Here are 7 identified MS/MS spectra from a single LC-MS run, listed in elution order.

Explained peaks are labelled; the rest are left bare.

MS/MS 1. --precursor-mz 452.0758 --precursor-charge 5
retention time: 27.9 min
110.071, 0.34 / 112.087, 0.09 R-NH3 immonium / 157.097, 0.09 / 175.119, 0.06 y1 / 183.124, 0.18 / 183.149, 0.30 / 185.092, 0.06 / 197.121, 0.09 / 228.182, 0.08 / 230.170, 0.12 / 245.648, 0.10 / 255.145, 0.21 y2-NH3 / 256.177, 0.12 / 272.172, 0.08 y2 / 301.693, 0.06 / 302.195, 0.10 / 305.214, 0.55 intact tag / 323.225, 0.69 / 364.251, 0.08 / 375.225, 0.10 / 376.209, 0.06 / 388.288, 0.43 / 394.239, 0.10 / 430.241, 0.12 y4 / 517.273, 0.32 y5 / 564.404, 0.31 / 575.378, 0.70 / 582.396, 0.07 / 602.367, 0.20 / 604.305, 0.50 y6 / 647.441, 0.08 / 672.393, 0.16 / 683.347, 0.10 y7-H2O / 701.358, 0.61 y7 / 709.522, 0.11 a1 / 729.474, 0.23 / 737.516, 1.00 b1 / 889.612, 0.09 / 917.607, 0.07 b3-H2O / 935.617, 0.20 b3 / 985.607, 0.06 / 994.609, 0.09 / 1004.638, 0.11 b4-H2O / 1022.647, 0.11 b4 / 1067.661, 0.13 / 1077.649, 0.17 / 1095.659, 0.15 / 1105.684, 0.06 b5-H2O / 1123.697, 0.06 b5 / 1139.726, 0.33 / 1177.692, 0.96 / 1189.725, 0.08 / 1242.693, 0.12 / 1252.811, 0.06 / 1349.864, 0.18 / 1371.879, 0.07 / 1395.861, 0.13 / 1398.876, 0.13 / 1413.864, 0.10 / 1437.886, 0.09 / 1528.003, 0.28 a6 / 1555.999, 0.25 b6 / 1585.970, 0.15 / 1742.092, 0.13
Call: (tmtpro)-K(tmtpro)PTSTK(tmtpro)PSSSAPR (0.99)
Calculated monoisotopic mass: 2255.3419 Da
Matched intensity: 38%
Neutral mass: 2255.343 Da
Stretches of unproven order: P2-T3, S10-A11

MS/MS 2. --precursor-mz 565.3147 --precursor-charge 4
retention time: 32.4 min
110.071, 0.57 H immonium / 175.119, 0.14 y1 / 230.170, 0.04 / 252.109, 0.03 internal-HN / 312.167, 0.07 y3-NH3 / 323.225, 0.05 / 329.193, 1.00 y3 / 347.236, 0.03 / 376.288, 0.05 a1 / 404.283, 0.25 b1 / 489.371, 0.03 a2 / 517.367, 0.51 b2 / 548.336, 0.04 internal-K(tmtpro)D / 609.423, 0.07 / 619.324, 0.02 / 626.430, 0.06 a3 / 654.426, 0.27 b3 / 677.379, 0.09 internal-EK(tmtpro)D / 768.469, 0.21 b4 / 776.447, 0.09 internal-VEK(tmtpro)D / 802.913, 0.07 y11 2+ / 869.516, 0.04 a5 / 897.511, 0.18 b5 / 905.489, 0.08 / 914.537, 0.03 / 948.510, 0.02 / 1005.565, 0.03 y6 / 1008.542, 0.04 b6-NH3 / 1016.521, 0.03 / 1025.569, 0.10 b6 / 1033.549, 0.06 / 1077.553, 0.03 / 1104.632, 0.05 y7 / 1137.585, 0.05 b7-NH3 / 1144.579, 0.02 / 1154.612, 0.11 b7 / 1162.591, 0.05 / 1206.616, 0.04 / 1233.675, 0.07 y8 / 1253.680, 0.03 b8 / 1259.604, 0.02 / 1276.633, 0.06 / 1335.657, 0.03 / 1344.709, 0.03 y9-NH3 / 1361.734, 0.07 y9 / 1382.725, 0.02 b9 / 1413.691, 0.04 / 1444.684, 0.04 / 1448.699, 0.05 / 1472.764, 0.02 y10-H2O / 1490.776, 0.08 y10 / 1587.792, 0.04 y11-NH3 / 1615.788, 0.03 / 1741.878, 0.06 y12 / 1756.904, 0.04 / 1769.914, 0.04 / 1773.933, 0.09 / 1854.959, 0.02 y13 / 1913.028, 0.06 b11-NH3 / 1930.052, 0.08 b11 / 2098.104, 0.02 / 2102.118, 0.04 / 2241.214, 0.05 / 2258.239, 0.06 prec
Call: (tmtpro)-VLHNEQEVEK(tmtpro)DPGR (0.99)
Calculated monoisotopic mass: 2257.2312 Da
Matched intensity: 81%
Neutral mass: 2257.230 Da
Stretches of unproven order: K10-D11, P12-G13

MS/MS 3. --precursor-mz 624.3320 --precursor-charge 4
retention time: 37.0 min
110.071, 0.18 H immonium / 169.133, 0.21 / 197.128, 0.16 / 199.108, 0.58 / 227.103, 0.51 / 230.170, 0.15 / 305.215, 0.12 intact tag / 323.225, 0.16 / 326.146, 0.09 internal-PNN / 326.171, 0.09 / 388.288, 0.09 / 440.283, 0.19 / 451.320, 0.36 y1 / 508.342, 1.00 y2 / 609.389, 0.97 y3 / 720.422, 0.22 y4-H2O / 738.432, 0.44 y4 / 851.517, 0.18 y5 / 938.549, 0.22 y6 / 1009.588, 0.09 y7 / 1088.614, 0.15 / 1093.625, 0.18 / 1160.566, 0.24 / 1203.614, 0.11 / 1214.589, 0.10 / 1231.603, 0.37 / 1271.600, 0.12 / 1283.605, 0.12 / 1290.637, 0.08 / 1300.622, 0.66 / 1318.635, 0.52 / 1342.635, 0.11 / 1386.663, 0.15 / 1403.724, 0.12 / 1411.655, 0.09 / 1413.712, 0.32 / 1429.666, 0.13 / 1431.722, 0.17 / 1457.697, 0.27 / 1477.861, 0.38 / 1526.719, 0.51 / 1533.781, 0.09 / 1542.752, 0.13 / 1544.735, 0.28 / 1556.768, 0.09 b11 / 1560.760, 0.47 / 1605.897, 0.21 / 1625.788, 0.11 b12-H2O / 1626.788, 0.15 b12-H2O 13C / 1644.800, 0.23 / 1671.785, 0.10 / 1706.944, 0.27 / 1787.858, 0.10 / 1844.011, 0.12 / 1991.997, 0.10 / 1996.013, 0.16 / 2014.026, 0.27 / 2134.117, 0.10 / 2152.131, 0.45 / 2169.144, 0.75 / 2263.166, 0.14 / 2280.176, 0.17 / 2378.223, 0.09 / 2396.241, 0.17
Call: (tmtpro)-VPEPNNHTEYASIETGK(tmtpro) (0.90)
Calculated monoisotopic mass: 2493.2997 Da
Matched intensity: 27%
Neutral mass: 2493.299 Da
Stretches of unproven order: V1-Y10

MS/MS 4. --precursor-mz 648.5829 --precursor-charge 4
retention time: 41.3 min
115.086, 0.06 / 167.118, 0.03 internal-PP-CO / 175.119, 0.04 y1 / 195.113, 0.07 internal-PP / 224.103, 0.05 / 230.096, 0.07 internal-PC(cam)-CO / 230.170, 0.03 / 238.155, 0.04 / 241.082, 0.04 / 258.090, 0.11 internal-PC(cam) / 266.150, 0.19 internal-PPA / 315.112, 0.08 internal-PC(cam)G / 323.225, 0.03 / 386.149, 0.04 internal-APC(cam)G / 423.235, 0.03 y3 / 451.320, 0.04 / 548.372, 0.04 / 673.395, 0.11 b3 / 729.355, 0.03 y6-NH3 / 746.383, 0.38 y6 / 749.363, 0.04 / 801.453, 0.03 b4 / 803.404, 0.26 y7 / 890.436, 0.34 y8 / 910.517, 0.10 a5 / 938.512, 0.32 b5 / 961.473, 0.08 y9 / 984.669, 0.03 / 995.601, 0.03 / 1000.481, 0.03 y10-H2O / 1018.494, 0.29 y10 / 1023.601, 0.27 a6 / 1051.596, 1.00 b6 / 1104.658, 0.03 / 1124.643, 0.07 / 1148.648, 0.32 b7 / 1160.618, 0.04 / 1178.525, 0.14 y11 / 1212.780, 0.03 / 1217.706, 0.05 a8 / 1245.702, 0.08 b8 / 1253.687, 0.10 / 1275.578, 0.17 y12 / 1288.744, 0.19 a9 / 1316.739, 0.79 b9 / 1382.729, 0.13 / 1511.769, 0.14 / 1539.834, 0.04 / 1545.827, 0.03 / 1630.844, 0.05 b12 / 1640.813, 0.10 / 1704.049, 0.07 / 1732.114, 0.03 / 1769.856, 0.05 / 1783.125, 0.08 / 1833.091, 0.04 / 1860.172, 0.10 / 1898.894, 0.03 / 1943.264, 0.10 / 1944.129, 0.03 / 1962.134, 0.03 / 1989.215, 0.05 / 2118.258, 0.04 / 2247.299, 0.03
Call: (tmtpro)-RPDQHLPPAPC(cam)GASGPPETFR (0.99)
Calculated monoisotopic mass: 2590.3035 Da
Matched intensity: 76%
Neutral mass: 2590.302 Da
Stretches of unproven order: R1-D3, P16-E18, T19-F20

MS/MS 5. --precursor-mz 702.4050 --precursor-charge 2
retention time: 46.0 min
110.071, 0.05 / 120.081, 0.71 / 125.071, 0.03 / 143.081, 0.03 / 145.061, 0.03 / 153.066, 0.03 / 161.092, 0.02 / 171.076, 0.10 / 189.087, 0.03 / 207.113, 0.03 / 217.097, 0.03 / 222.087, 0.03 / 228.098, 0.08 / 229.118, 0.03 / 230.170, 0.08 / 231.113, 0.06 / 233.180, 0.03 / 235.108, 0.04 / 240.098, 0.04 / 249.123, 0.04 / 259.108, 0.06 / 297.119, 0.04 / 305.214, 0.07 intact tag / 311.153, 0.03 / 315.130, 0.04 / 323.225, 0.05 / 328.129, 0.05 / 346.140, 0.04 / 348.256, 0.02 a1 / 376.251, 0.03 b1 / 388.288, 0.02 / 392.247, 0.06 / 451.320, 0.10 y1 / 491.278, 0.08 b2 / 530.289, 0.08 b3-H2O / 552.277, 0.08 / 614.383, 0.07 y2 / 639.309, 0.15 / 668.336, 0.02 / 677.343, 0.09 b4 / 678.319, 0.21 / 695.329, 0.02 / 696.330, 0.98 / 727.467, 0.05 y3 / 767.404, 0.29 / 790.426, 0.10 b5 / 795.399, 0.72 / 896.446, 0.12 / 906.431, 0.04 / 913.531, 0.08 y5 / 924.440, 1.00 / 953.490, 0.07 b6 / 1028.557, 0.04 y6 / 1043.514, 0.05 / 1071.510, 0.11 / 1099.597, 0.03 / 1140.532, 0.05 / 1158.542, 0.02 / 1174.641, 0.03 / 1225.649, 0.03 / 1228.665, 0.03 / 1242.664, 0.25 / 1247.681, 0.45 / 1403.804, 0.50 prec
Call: (tmtpro)-ADGELYK(tmtpro) (0.90)
Calculated monoisotopic mass: 1402.7953 Da
Matched intensity: 17%
Neutral mass: 1402.795 Da
Stretches of unproven order: G3-E4

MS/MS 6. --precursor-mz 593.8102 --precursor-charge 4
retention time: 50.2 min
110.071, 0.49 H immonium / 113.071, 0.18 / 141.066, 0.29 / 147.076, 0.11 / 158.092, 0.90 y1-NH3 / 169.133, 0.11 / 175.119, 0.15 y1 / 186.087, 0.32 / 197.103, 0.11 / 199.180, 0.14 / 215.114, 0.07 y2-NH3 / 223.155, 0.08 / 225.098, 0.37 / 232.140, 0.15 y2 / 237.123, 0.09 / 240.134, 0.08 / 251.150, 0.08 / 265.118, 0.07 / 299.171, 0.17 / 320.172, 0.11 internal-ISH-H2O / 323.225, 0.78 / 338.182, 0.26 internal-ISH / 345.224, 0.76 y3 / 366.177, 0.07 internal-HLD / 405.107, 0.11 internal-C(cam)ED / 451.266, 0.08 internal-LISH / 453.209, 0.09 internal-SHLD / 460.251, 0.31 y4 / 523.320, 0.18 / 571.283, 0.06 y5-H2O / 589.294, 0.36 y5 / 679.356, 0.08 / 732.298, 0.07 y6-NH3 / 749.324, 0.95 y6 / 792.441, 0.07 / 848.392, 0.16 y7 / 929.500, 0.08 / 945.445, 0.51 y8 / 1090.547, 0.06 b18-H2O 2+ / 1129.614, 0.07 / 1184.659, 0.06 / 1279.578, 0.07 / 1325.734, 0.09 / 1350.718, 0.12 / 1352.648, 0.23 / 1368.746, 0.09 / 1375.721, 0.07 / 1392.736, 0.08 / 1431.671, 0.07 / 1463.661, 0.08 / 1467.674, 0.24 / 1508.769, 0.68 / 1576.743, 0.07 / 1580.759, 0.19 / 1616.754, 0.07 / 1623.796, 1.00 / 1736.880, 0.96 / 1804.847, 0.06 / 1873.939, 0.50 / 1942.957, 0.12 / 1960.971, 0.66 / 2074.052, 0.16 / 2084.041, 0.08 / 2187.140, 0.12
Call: (tmtpro)-NALISHLDGTTPVC(cam)EDIGR (0.90)
Calculated monoisotopic mass: 2371.2126 Da
Matched intensity: 38%
Neutral mass: 2371.212 Da
Stretches of unproven order: N1-T11

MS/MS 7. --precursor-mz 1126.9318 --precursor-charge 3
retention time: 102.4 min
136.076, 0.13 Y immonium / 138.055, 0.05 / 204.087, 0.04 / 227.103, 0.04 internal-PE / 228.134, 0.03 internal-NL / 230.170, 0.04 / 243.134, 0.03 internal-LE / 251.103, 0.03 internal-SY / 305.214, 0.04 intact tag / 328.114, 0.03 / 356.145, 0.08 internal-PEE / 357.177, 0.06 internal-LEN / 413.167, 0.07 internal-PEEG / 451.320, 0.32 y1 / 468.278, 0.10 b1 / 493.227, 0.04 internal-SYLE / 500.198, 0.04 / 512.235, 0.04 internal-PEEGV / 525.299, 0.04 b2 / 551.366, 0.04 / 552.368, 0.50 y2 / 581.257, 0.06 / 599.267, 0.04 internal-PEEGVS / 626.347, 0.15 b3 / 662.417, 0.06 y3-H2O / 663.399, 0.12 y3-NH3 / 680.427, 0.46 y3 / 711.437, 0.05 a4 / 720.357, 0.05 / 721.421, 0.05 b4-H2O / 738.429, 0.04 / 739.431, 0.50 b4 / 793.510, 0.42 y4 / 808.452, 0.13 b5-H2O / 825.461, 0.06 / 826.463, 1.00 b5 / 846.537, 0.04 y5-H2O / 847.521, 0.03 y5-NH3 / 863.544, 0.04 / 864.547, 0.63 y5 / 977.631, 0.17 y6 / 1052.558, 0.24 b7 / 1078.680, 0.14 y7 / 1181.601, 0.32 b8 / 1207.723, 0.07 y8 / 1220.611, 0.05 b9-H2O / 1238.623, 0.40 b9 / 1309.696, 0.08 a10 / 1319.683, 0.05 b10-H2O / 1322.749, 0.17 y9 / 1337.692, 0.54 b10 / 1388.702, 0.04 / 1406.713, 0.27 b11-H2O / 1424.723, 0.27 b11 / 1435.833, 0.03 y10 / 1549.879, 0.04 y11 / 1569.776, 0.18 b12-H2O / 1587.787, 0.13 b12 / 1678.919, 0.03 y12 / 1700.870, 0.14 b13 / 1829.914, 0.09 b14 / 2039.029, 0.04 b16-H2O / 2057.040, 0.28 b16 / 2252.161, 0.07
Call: (tmtpro)-YGTISPEEGVSYLENLDETIALQTK(tmtpro) (0.99)
Calculated monoisotopic mass: 3377.7739 Da
Matched intensity: 94%
Neutral mass: 3377.774 Da
Stretches of unproven order: P6-E7

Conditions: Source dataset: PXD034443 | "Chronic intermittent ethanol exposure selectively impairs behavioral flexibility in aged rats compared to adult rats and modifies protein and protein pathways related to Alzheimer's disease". Sample origin: Rattus norvegicus. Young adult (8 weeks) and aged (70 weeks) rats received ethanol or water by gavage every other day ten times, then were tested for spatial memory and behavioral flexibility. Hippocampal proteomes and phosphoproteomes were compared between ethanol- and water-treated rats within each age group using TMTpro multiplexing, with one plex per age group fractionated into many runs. Recorded for this sample: material: hippocampus; time: young adult (8 weeks old at start); tmt mix: ethanol gavage and water gavage rats; fraction: 20. Cleavage enzyme: trypsin. Instrument for these spectra: Q Exactive HF.